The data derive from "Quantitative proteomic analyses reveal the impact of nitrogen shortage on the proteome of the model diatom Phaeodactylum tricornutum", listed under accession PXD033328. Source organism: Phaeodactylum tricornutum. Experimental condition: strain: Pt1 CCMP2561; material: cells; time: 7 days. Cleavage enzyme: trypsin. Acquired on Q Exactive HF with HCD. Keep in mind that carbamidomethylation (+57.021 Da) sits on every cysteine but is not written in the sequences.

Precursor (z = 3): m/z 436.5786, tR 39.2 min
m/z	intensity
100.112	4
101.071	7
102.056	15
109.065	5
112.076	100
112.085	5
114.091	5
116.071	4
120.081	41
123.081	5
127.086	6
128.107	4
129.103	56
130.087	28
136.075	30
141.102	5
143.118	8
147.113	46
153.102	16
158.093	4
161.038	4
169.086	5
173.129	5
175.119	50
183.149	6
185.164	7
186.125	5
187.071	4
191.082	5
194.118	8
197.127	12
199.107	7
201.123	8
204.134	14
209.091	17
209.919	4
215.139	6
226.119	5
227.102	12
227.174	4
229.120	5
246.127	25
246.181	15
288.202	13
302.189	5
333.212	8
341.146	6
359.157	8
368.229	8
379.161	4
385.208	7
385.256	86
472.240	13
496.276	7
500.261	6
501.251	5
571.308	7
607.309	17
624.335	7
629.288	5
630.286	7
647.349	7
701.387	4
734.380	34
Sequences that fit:
- DKDLVIQYSVK (confidence 0.99)
PTMs: none
Molecular formula: C59H98N14O19
Theoretical neutral mass: 1306.7133 Da
Precursor error: +0.5 ppm
Share of listed intensity explained: 31%
Bonds covered: 8 of 10
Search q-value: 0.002
Measured neutral mass: 1306.714 Da
Identified fragments: {"y1+ +K": 147.113, "y2+ +V": 246.181, "y3+ +S": 333.212, "y4+ +Y": 496.276, "y5+ +Q": 624.335, "b3+ +DKD": 359.157, "b4+ +L": 472.240, "b5+ +V": 571.308, "y1-H2O+": 129.103, "y1-NH3+": 130.087, "y5-NH3+": 607.309, "b2-H2O+": 226.119, "b2-NH3+": 227.102, "b3-H2O+": 341.146, "internal QYS": 379.161, "Imm-Q": 101.071, "Imm-Y": 136.075}